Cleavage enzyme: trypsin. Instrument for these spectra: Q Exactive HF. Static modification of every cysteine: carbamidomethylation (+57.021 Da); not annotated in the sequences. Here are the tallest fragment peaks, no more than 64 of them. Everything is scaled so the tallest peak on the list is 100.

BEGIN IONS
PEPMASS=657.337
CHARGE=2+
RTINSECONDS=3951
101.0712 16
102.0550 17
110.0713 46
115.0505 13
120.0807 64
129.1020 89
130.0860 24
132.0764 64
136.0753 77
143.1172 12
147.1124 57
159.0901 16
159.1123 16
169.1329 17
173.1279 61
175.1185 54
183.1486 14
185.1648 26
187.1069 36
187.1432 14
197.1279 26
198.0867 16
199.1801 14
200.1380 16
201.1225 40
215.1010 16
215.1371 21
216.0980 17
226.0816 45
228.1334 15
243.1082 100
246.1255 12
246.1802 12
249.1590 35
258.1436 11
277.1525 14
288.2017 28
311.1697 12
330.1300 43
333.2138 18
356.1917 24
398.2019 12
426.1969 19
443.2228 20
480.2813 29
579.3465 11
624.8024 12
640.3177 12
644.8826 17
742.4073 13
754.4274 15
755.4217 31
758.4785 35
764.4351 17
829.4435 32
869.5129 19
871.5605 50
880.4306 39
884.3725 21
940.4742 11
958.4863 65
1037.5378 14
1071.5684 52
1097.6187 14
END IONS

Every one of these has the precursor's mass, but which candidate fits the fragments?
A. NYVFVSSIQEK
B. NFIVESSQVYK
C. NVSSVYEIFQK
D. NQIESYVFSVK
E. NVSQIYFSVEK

The peptide is NQIESYVFSVK (D).

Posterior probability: 0.90
Matched peaks: b2 (243.1082) | y1-H2O (129.1020) | Imm-Y (136.0753) | y8 (958.4863) | Imm-F (120.0807) | y1 (147.1124) | y9 (1071.5684) | b2-NH3 (226.0816) | y7 (829.4435) | y4 (480.2813) | y1-NH3 (130.0860) | b3 (356.1917) | y3 (333.2138) | Imm-E (102.0550) | Imm-Q (101.0712) | y6 (742.4073) | y2 (246.1802) | y8-H2O (940.4742) | y5 (579.3465)